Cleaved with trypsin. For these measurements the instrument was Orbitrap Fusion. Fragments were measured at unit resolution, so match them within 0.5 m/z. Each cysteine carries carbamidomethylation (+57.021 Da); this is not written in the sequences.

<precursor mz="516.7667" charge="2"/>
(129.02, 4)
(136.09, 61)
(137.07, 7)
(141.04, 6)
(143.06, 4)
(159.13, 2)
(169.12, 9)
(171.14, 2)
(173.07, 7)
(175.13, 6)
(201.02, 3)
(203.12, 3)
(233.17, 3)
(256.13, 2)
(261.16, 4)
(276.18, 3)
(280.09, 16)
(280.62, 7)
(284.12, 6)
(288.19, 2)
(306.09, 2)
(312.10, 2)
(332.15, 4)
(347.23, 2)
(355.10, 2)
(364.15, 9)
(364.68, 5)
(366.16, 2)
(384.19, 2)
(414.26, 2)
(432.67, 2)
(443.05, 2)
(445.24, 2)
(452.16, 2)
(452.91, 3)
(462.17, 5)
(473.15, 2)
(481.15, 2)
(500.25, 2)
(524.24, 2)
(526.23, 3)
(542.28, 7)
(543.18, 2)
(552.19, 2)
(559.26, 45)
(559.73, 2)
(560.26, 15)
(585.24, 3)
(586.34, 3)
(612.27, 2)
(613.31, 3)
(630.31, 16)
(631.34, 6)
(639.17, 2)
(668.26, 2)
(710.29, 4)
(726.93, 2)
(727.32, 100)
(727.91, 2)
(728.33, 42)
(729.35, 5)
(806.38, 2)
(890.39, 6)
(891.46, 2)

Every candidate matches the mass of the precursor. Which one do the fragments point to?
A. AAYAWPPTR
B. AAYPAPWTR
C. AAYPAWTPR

Answer: B

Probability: 99%
Labelled peaks: 175.13 (y1), 276.18 (y2), 462.17 (y3), 559.26 (y4), 280.09 (y4^2+), 630.31 (y5), 727.32 (y6), 364.15 (y6^2+), 890.39 (y7), 143.06 (b2), 306.09 (b3), 445.24 (y3-17), 542.28 (y4-17), 612.27 (y5-18), 613.31 (y5-17), 710.29 (y6-17), 288.19 (b3-18), 136.09 (imm. Y), 159.13 (imm. W), 543.18 (y4-17 isotope), 631.34 (y5 isotope), 891.46 (y7 isotope)